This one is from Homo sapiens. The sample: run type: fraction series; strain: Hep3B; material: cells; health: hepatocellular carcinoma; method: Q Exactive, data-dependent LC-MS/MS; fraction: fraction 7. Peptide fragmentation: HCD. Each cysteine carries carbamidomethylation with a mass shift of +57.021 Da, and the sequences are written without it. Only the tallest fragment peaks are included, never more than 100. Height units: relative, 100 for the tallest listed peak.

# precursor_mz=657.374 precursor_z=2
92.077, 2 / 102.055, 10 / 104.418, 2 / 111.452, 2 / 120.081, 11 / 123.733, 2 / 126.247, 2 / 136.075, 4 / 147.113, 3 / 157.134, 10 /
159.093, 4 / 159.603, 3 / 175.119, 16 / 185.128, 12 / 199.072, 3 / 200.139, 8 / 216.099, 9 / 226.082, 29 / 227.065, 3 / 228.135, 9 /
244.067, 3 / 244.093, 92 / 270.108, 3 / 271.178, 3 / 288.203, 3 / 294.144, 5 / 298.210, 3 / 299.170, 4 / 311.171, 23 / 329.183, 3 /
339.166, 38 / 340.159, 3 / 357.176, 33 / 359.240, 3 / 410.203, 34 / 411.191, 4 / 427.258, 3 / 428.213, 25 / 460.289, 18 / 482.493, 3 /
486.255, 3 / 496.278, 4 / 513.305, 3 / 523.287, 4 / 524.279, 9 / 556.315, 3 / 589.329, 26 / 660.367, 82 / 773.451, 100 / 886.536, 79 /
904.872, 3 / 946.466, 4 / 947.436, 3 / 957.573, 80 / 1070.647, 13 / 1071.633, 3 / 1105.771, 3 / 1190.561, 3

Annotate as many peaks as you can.
y7: 773.451
b2: 244.093
y6: 660.367
y9: 957.573
y8: 886.536
b3-H2O: 339.166
b4-H2O: 410.203
b3: 357.176
b2-H2O: 226.082
y5: 589.329
b4: 428.213
y4: 460.289
y1: 175.119
y10: 1070.647
internal IA: 185.128
a1: 102.055
internal IA-CO: 157.134
internal NI: 228.135
a2: 216.099
internal NI-CO: 200.139
b5-H2O: 523.287
internal NIA: 299.170
b4-NH3: 411.191
y2-NH3: 271.178
internal IAL: 298.210
b2-NH3: 227.065
a3: 329.183
internal LLAE: 427.258
y2: 288.203
y3: 359.240

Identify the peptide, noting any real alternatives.
  ENIALLAETALR	99%

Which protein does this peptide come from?
Phosphoinositide 3-kinase regulatory subunit 4 (PIK3R4, Q99570), residues 484 to 495.

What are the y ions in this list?
y1, y2, y3, y4, y5, y6, y7, y8, y9 and y10.

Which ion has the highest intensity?
m/z 773.451 is identified as y7, representing the last 7 residues (LAETALR), charge 1+.

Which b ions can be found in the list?
b2, b3 and b4.